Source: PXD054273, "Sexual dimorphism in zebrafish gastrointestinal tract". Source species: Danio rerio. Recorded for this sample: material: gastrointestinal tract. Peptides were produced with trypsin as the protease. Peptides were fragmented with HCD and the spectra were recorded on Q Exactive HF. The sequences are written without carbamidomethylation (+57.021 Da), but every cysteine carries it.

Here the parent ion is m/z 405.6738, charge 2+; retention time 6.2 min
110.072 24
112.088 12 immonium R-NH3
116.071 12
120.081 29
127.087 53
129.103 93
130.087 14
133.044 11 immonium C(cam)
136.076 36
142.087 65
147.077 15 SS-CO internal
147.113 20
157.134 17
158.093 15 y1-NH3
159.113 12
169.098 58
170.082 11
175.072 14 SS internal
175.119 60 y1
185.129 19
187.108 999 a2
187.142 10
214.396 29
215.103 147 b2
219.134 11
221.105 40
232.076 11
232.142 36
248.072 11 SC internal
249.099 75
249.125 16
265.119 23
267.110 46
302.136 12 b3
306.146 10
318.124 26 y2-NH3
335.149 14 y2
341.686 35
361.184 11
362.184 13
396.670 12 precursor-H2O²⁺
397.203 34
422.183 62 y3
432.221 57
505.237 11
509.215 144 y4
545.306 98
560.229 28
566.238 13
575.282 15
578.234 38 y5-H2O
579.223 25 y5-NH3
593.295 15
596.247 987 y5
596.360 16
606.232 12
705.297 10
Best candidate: DVSSSCR
Probability: 0.99
Also possible: n/a
Modified residues: only the fixed ones | Precursor error: -0.9 ppm | Share of listed intensity explained: 70% | Protein match: Venom phosphodiesterase CdcPDE (LOC100536156, A0AC58HZM9) | Measured neutral mass: 809.333 Da | Order not fixed by the main ion series: D1-V2